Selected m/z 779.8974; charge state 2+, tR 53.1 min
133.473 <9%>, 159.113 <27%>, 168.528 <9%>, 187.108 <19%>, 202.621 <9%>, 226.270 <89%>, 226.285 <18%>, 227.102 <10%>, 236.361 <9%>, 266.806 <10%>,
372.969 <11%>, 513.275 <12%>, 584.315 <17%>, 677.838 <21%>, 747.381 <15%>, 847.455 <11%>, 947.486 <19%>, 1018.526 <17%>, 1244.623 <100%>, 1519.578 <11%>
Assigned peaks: 513.275 y5, 584.315 y6, 747.381 y7, 947.486 y9, 1018.526 y10, 1244.623 y12, 187.108 b2, 677.838 y13-H2O^2, 159.113 a2, 227.102 int. PE
Potential peptides:
* SVQPEATVYAGPSPR - very high, 99%
PTMs: none
Theoretical neutral mass: 1557.7787 Da
Mass error: +1.0 ppm
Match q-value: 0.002
Organism: Chlamydomonas reinhardtii
Precursor neutral mass: 1557.780 Da
Termini: one end was not made by the enzyme

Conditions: The study's record names Synechocystis sp. PCC 6803 and Chlamydomonas reinhardtii. Sample conditions: extract: co-immunoprecipitation eluate, in-gel trypsin digest. The enzyme used for digestion was trypsin. Precursor fragmentation: HCD.